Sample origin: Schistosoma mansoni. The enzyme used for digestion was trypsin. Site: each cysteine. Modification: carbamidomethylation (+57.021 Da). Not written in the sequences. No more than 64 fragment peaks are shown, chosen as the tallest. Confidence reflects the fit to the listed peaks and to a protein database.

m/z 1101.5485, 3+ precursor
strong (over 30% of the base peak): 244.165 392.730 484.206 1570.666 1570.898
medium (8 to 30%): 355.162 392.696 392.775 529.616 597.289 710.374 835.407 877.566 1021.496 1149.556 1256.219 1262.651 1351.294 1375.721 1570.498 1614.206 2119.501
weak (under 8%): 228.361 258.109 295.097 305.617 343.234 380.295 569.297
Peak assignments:
ion	m/z
y2	244.165
b5-NH3	484.206
internal PEQEIL	710.374
internal PEQEI	597.289
y7	835.407
y9	1021.496
internal PEQ	355.162
y12	1375.721
y10	1149.556
y11	1262.651
y3	343.234
Best candidate: GETVNETSIAESLPEQEILIQSVMETMVPK
Match confidence: 60%
Other contenders: another sequence or form - 40%
Measured neutral mass: 3301.624 Da